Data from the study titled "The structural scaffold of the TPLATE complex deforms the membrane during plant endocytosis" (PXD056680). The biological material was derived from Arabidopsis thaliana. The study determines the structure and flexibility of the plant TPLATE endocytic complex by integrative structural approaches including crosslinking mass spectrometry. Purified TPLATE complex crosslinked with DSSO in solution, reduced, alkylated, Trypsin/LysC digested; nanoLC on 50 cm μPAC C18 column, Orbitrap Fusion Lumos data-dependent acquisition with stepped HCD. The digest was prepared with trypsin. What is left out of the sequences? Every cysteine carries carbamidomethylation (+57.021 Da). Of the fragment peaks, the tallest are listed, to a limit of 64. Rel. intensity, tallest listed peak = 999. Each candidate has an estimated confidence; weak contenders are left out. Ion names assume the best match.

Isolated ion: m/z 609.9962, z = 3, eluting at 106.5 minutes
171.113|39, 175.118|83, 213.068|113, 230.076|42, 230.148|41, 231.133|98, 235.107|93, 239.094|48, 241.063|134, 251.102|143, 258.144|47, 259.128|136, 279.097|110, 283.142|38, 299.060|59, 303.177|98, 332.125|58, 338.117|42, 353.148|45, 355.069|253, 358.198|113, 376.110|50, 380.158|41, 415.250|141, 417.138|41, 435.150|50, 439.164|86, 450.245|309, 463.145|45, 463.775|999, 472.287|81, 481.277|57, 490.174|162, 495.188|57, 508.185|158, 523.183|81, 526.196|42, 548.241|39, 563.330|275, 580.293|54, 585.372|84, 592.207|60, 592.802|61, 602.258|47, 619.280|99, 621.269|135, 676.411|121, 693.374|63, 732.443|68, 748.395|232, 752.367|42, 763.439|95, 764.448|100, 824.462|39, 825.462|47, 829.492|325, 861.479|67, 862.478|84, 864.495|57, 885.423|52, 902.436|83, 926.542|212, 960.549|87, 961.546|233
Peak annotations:
175.118 y1
472.287 y4
585.372 y5
732.443 y6
829.492 y7
415.250 y7^2
926.542 y8
463.775 y8^2
548.241 b5
619.280 b6
902.436 b9
602.258 b6-NH3
283.142 internal NAP
First choice: ASFQNAPSVPPFLSLPR
Posterior probability: 0.99
Other possibilities: -
Modifications: none
Calculated monoisotopic mass: 1826.9679 Da
Precursor mass error: -0.6 ppm
Cleavages seen: 8 of 16
Observed mass: 1826.967 Da